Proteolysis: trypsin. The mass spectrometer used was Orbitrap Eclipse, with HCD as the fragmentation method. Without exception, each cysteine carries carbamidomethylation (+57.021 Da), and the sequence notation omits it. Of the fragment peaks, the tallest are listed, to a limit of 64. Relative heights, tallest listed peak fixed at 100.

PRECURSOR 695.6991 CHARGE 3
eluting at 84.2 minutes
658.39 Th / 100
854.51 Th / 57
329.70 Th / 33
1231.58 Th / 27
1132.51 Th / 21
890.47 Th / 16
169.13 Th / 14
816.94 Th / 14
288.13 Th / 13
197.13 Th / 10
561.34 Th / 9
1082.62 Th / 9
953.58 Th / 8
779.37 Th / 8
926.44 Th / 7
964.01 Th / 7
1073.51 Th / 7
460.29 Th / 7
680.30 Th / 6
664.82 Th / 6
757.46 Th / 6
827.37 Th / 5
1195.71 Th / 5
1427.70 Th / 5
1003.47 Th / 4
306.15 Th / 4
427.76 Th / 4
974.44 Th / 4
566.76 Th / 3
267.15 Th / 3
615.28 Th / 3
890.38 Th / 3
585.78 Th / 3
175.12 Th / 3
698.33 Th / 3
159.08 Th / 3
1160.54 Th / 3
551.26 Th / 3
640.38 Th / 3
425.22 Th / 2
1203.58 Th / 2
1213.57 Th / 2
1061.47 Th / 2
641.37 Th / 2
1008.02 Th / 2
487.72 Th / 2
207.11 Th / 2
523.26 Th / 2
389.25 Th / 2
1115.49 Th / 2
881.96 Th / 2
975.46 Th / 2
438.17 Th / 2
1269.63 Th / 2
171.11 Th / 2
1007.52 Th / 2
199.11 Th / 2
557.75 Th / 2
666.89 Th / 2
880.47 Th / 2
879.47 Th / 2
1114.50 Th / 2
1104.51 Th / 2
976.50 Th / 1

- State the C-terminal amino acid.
  Arginine (R)

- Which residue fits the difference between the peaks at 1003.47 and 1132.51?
  They sit 129.04 apart, and that matches glutamate (E) (residue mass 129.04).

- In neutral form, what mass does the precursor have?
  It is 2084.075 Da, since (m/z − 1.00728) × 3 gives that value.

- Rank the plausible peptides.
  1) ASFFGENHLEVPVPTALTR (99%)

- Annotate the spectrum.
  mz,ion
658.39,y6
854.51,y8
329.70,y6^2
1231.58,b11
1132.51,b10
890.47,y16^2
169.13,int. VP-CO
816.94,y15^2
288.13,b3-H2O
197.13,int. VP
561.34,y5
1082.62,y10
953.58,y9
964.01,y17^2
460.29,y4
664.82,b12^2
757.46,y7
1195.71,y11
1427.70,b13
1003.47,b9
306.15,b3
427.76,y8^2
566.76,b10^2
890.38,b8
175.12,y1
159.08,b2
640.38,y6-H2O
1203.58,a11
1213.57,b11-H2O
641.37,y6-NH3
1008.02,y18^2 iso1
389.25,y3
1115.49,b10-NH3
881.96,y16-NH3^2
438.17,int. GENH
171.11,int. PT-CO
1007.52,y18^2
199.11,int. PT
557.75,b10-H2O^2
666.89,y12^2
1114.50,b10-H2O
1104.51,a10